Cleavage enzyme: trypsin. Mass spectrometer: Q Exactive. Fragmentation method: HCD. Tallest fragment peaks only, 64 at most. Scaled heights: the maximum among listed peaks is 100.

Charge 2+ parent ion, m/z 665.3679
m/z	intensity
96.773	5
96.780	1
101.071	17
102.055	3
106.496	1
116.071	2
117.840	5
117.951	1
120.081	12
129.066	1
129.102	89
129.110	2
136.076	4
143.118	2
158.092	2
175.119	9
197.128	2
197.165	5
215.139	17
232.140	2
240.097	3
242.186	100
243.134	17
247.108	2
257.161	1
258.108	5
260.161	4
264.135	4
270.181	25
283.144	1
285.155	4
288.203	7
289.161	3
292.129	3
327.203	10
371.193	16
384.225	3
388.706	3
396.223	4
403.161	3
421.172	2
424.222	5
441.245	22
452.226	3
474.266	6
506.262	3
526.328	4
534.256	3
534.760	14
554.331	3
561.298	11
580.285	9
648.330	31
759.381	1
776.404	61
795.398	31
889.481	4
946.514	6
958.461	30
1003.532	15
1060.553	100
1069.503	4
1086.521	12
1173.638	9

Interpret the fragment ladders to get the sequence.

The neutral mass calculated from the precursor m/z 665.3679 and charge 2+ is 1328.721 Da.

Take water plus a proton (19.018) as the start and read the y series from the C-terminus:
y1 175.119: +156.101 = R
y2 232.140: +57.021 = G
y3 289.161: +57.021 = G
y4 452.226: +163.065 = Y
y 580.285: +128.059 = a mass that would fit Q, or A + G
y 776.404: +196.119 = a mass that would fit P + V
y 889.481: +113.077 = L/I
y 946.514: +57.033 = G
y 1003.532: +57.018 = G
y 1060.553: +57.021 = G
y 1173.638: +113.085 = L/I
Subtract the last y ion from the whole peptide (MH+): 156.09 = V with the terminal +57.02

Starting from a proton (1.007), the b series reads from the N-terminus:
b2 270.181: +269.174 = a mass that would fit L/I + R
b3 327.203: +57.022 = G
b4 384.225: +57.022 = G
b5 441.245: +57.020 = G
b6 554.331: +113.086 = L/I

Together the steps give [Carbamidomethyl]-VLGGGL(196.119 Da)(128.059 Da)YGGR, with each open stretch written as its mass. Read L as L or I.

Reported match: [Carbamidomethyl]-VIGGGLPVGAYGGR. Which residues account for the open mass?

- PV: calculated 196.121, observed 196.119
- GA: calculated 128.059, observed 128.059
The whole peptide comes to 1328.720 Da, against 1328.721 measured.

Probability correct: 85%
Peaks accounted for: internal GA-CO 101.071, internal GA 129.066, a1 129.102, immonium Y 136.076, y1-NH3 158.092, y1 175.119, internal PV 197.128, y2 232.140, a2 242.186, b2 270.181, internal IGGG 285.155, y3 289.161, internal GAY 292.129, b3 327.203, b4 384.225, y8++ 388.706, b5 441.245, y4 452.226, b6 554.331, y6 580.285, y8-NH3 759.381, y8 776.404, y9 889.481, y10 946.514, y11 1003.532, y12 1060.553, y13 1173.638